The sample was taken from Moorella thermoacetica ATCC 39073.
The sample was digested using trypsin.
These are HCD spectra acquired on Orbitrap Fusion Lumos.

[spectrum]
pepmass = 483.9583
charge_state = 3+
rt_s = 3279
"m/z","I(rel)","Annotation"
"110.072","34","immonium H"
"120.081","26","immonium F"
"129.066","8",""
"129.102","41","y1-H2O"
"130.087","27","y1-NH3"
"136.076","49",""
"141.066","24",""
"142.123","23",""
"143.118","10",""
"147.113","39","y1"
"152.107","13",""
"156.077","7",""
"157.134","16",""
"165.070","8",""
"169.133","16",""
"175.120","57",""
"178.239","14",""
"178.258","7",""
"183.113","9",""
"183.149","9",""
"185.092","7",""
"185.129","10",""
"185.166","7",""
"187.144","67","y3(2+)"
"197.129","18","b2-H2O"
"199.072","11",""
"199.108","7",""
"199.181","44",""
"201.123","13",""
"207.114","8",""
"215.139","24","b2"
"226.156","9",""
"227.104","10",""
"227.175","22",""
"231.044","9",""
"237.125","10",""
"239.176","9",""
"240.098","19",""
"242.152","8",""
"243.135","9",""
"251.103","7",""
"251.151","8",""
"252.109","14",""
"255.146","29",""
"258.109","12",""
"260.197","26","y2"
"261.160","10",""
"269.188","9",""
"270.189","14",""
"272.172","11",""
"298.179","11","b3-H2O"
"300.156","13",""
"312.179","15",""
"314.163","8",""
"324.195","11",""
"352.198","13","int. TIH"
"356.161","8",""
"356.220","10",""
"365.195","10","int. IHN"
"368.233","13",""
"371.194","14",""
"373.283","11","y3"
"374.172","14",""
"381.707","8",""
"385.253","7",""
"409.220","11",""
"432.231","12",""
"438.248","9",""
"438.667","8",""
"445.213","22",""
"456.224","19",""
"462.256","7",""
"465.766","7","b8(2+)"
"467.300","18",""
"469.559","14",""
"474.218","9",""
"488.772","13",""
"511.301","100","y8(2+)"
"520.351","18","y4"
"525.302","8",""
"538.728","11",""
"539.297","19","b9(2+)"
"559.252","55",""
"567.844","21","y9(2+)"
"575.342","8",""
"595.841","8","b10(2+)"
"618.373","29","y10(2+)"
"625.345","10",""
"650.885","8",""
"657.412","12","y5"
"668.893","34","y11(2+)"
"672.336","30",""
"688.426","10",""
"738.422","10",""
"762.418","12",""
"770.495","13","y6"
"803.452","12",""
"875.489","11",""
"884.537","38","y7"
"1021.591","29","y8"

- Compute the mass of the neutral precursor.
  The neutral mass is 1448.853 Da, from (m/z − 1.00728) × 3.

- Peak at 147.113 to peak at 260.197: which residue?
  Gap: 113.084 | Match: leucine or isoleucine (L/I) | Residue mass: 113.084

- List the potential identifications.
  LTTIHNLHFLIK (0.99)
Probably mixed in: YDILSVEK, charge 2, m/z 483.76; its peaks: y4 462.256, y5 575.342, y6 688.426, y7 803.452